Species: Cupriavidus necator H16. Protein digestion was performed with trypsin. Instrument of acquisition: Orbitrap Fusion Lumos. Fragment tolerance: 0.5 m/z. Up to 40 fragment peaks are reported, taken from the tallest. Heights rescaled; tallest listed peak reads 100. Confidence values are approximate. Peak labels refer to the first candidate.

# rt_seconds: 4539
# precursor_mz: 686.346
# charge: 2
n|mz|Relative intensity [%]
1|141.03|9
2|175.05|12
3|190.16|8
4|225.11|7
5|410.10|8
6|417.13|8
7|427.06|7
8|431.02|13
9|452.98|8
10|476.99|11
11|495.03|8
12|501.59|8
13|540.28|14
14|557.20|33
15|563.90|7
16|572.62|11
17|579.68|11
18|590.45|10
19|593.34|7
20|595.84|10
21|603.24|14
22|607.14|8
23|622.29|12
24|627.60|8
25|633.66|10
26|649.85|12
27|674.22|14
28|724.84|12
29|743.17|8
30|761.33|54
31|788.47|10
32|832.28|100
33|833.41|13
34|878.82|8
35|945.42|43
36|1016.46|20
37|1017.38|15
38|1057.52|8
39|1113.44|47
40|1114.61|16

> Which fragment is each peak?
175.05 -> y1, 417.13 -> y3, 603.24 -> y5, 674.22 -> y6, 761.33 -> y7, 832.28 -> y8, 945.42 -> y9, 1016.46 -> y10, 1113.44 -> y11, 557.20 -> y11++, 427.06 -> b5, 540.28 -> b6, 410.10 -> b5-NH3, 593.34 -> b7-H2O, 833.41 -> y8 isotope, 1017.38 -> y10 isotope, 1114.61 -> y11 isotope

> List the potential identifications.
1. SGNPALASAADLER 99%

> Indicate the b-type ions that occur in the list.
b5 and b6.

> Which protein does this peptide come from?
Putative tyrosine-protein phosphatase H16_A0669 (H16_A0669, P40289), residues 62 to 75.

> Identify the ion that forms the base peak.
mz=832.28; ion=y8; description=the last 8 residues (ASAADLER), charge 1+